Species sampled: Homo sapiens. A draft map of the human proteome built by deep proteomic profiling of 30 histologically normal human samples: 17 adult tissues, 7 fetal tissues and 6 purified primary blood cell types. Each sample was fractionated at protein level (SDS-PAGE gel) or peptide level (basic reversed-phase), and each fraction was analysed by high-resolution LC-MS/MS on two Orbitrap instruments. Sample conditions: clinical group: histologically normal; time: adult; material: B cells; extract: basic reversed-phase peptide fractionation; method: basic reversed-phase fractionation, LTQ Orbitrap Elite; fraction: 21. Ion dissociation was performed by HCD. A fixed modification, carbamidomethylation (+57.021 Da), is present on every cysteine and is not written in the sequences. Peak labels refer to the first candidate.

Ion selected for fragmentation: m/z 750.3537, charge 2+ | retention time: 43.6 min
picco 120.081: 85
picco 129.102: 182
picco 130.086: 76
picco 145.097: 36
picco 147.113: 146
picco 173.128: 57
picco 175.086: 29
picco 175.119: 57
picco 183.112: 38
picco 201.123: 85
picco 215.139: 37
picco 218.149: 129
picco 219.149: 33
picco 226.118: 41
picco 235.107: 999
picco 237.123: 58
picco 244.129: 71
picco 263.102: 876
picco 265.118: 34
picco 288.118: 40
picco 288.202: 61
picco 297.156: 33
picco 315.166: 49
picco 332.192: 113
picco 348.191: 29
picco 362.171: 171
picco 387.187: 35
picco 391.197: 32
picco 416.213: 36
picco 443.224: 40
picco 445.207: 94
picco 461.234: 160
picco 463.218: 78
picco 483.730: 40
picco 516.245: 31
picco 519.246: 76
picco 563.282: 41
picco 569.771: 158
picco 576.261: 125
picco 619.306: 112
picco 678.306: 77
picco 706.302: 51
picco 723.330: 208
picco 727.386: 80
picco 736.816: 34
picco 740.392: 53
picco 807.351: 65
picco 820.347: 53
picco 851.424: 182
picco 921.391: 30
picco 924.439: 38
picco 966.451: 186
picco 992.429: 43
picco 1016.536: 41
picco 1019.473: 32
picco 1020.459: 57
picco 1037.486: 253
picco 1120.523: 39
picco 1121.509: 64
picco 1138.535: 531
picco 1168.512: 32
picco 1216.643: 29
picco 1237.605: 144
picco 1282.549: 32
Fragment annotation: 147.113 y1 +K | 218.149 y2 +A | 332.192 y3 +N | 461.234 y4 +E | 576.261 y5 +D | 723.330 y6 +F | 851.424 y7 +K | 966.451 y8 +D | 483.730 y8²⁺ | 1037.486 y9 +A | 519.246 y9²⁺ | 1138.535 y10 +T | 569.771 y10²⁺ | 1237.605 y11 +V | 619.306 y11²⁺ | 263.102 b2 +DF | 362.171 b3 +V | 463.218 b4 +T | 924.439 b8 | 1168.512 b10 +DE | 1282.549 b11 +N | 129.102 y1-H2O | 130.086 y1-NH3 | 201.123 y2-NH3 | 315.166 y3-NH3 | 443.224 y4-H2O | 706.302 y6-NH3 | 1019.473 y9-H2O | 1020.459 y9-NH3 | 1120.523 y10-H2O | 1121.509 y10-NH3 | 445.207 b4-H2O | 516.245 b5-H2O | 235.107 a2 | 244.129 int. DK | 288.118 int. TAD | 348.191 int. FVT | 387.187 int. VTAD | 391.197 int. DKF | 416.213 int. TADK | 120.081 imm. F
Likeliest peptide: DFVTADKFDENAK (confident, 99%)
PTMs: none
Mass error: -0.8 ppm
Share of listed intensity explained: 85%
Residues whose order the peaks leave open: D1-F2